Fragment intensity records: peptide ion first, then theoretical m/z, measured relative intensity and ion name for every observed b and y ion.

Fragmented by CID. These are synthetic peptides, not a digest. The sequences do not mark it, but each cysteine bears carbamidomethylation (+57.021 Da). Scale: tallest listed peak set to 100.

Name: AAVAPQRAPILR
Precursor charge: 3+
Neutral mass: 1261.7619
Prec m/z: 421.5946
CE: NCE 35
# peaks
{143.0815, 10.4} [b2]
{144.6051, 0.1} [y2²⁺]
{175.1190, 0.2} [y1]
{201.1472, 0.1} [y3²⁺]
{242.1499, 14.2} [b3]
{249.6736, 1.2} [y4²⁺]
{285.1921, 3.6} [y5²⁺]
{288.2030, 0.1} [y2]
{313.1870, 14.7} [b4]
{347.7034, 1.0} [b7²⁺]
{363.2427, 0.6} [y6²⁺]
{383.2219, 5.8} [b8²⁺]
{401.2871, 0.9} [y3]
{410.2398, 0.4} [b5]
{427.2720, 0.1} [y7²⁺]
{475.7983, 76.6} [y8²⁺]
{498.3398, 4.7} [y4]
{511.3169, 72.9} [y9²⁺]
{538.2984, 0.4} [b6]
{544.8324, 0.3} [b11²⁺]
{560.8511, 100.0} [y10²⁺]
{569.3770, 0.3} [y5]
{596.3697, 6.7} [y11²⁺]
{694.3995, 0.1} [b7]
{765.4366, 0.3} [b8]

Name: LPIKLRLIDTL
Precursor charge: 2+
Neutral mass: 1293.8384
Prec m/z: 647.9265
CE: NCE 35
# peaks
{211.1441, 8.1} [b2]
{233.1496, 4.4} [y2]
{283.2072, 0.1} [b5²⁺]
{324.2282, 5.0} [b3]
{348.1765, 2.2} [y3]
{361.2578, 1.7} [b6²⁺]
{365.7265, 0.2} [y6²⁺]
{417.7998, 15.7} [b7²⁺]
{422.2686, 0.2} [y7²⁺]
{452.3231, 7.3} [b4]
{461.2606, 3.3} [y4]
{474.3419, 24.0} [b8²⁺]
{486.3160, 6.2} [y8²⁺]
{531.8553, 74.5} [b9²⁺]
{542.8581, 13.0} [y9²⁺]
{565.4072, 5.6} [b5]
{574.3447, 12.5} [y5]
{582.3792, 81.4} [b10²⁺]
{591.3845, 100.0} [y10²⁺]
{721.5083, 7.8} [b6]
{730.4457, 17.1} [y6]
{834.5923, 11.7} [b7]
{843.5298, 35.2} [y7]
{947.6765, 14.1} [b8]
{971.6248, 26.8} [y8]
{1062.7034, 7.7} [b9]
{1084.7089, 14.6} [y9]
{1163.7511, 3.0} [b10]
{1181.7616, 2.8} [y10]

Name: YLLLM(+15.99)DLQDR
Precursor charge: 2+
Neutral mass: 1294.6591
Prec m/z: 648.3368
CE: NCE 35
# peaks
{277.1547, 49.6} [b2]
{290.1459, 13.4} [y2]
{323.6614, 0.1} [y5²⁺]
{390.2387, 44.8} [b3]
{397.1791, 4.0} [y6²⁺]
{418.2045, 25.2} [y3]
{453.7211, 5.2} [y7²⁺]
{503.3228, 18.1} [b4]
{510.2632, 93.3} [y8²⁺]
{531.2885, 28.1} [y4]
{566.8052, 10.7} [y9²⁺]
{650.3582, 0.2} [b5]
{765.3851, 10.3} [b6]
{793.3509, 92.0} [y6]
{878.4692, 12.4} [b7]
{906.4349, 97.2} [y7]
{1006.5278, 14.4} [b8]
{1019.5190, 100.0} [y8]
{1121.5547, 7.3} [b9]
{1132.6030, 1.4} [y9]

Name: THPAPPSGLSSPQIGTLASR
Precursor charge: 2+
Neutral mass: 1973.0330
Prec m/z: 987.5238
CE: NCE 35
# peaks
{333.1881, 0.7} [y3]
{336.1666, 0.1} [b3]
{407.2037, 7.5} [b4]
{446.2722, 0.9} [y4]
{515.2880, 0.3} [y10²⁺]
{547.3198, 0.2} [y5]
{601.3093, 0.4} [b6]
{604.3413, 2.0} [y6]
{615.3461, 1.6} [y12²⁺]
{629.3148, 0.1} [b13²⁺]
{643.8568, 1.3} [y13²⁺]
{688.3413, 1.0} [b7]
{714.3675, 0.4} [b15²⁺]
{717.4254, 1.4} [y7]
{735.8992, 0.6} [y15²⁺]
{745.3628, 0.9} [b8]
{764.8914, 0.8} [b16²⁺]
{784.4255, 100.0} [y16²⁺]
{819.9441, 2.0} [y17²⁺]
{821.4334, 0.1} [b17²⁺]
{845.4839, 0.7} [y8]
{856.9520, 0.2} [b18²⁺]
{858.4468, 2.0} [b9]
{868.4705, 74.0} [y18²⁺]
{900.4680, 1.9} [b19²⁺]
{936.9999, 1.0} [y19²⁺]
{942.5367, 7.0} [y9]
{945.4789, 1.5} [b10]
{1029.5687, 1.9} [y10]
{1032.5109, 2.0} [b11]
{1116.6007, 3.0} [y11]
{1229.6848, 1.1} [y12]
{1257.6222, 0.8} [b13]
{1286.7063, 1.5} [y13]
{1370.7063, 1.2} [b14]
{1373.7383, 1.1} [y14]
{1470.7911, 4.8} [y15]
{1528.7754, 0.5} [b16]
{1567.8439, 22.7} [y16]
{1638.8810, 1.5} [y17]
{1735.9337, 4.9} [y18]
{1799.9286, 0.2} [b19]

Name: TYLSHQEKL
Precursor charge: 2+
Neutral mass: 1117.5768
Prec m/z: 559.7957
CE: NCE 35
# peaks
{259.1526, 0.1} [y4²⁺]
{260.1969, 13.1} [y2]
{265.1183, 74.0} [b2]
{327.6821, 4.7} [y5²⁺]
{371.1981, 8.4} [y6²⁺]
{378.2024, 15.1} [b3]
{389.2395, 7.9} [y3]
{427.7402, 59.9} [y7²⁺]
{430.2009, 1.3} [b7²⁺]
{465.2344, 5.6} [b4]
{494.2484, 45.6} [b8²⁺]
{509.2718, 21.4} [y8²⁺]
{517.2980, 15.2} [y4]
{602.2933, 9.1} [b5]
{654.3569, 27.5} [y5]
{730.3519, 12.3} [b6]
{741.3890, 91.5} [y6]
{854.4730, 100.0} [y7]
{859.3945, 53.3} [b7]
{987.4894, 4.0} [b8]
{1017.5364, 0.5} [y8]

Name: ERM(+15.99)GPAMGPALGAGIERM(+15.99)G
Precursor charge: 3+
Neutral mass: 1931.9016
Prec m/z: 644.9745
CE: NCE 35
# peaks
{217.0968, 0.5} [b3²⁺]
{223.0747, 2.8} [y2]
{286.1510, 1.8} [b2]
{294.1339, 0.8} [b5²⁺]
{311.1549, 2.3} [y5²⁺]
{329.6525, 1.1} [b6²⁺]
{339.6656, 3.0} [y6²⁺]
{375.1842, 4.3} [y7²⁺]
{379.1758, 10.7} [y3]
{395.1727, 3.7} [b7²⁺]
{403.6949, 5.8} [y8²⁺]
{423.6835, 3.1} [b8²⁺]
{433.1864, 1.3} [b3]
{460.2369, 10.4} [y9²⁺]
{472.2099, 3.3} [b9²⁺]
{495.7555, 1.1} [y10²⁺]
{507.7284, 12.1} [b10²⁺]
{508.2184, 49.4} [y4]
{544.2819, 14.7} [y11²⁺]
{564.2704, 88.3} [b11²⁺]
{572.7926, 11.9} [y12²⁺]
{587.2606, 5.0} [b5]
{592.7812, 18.5} [b12²⁺]
{621.3025, 25.9} [y5]
{628.2997, 46.1} [b13²⁺]
{638.3129, 0.4} [y13²⁺]
{656.8105, 11.7} [b14²⁺]
{658.2977, 1.4} [b6]
{673.8314, 0.2} [y14²⁺]
{678.3239, 71.3} [y6]
{713.3525, 55.3} [b15²⁺]
{722.3578, 1.2} [y15²⁺]
{749.3610, 21.6} [y7]
{777.8738, 14.5} [b16²⁺]
{789.3382, 10.6} [b7]
{806.3825, 100.0} [y8]
{824.3862, 10.2} [y17²⁺]
{846.3597, 8.2} [b8]
{855.9244, 43.8} [b17²⁺]
{902.4368, 4.2} [y18²⁺]
{919.4666, 14.1} [y9]
{929.4421, 0.8} [b18²⁺]
{943.4124, 0.5} [b9]
{990.5037, 1.8} [y10]
{1014.4495, 7.4} [b10]
{1087.5564, 3.0} [y11]
{1127.5336, 5.4} [b11]
{1144.5779, 3.2} [y12]
{1184.5551, 1.7} [b12]
{1255.5922, 0.4} [b13]
{1312.6136, 0.8} [b14]